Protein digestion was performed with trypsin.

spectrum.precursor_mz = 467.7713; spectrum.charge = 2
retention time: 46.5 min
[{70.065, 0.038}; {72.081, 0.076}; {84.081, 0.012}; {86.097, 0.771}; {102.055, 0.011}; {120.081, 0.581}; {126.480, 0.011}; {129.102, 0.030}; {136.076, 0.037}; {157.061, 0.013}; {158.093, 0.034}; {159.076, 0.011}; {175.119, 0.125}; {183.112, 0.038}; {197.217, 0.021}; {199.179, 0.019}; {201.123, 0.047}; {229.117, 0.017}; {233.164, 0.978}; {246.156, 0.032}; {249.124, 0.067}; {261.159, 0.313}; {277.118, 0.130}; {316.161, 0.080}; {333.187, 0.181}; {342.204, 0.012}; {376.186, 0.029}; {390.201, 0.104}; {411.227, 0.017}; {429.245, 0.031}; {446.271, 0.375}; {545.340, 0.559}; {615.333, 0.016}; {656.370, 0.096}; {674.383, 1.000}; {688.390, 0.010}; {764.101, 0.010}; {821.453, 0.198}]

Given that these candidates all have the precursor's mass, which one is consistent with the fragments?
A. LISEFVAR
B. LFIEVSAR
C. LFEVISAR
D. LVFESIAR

Option C: LFEVISAR.

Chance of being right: 0.99
Labelled peaks:
* 175.119 = y1
* 246.156 = y2
* 333.187 = y3
* 446.271 = y4
* 545.340 = y5
* 674.383 = y6
* 821.453 = y7
* 411.227 = y7^2
* 261.159 = b2
* 390.201 = b3
* 158.093 = y1-17
* 316.161 = y3-17
* 429.245 = y4-17
* 656.370 = y6-18
* 233.164 = a2
* 159.076 = int SA
* 183.112 = int IS-18
* 201.123 = int IS
* 229.117 = int EV
* 249.124 = int FE-28
* 277.118 = int FE
* 342.204 = int EVI
* 376.186 = int FEV
* 72.081 = V immonium
* 86.097 = L/I immonium
* 102.055 = E immonium
* 120.081 = F immonium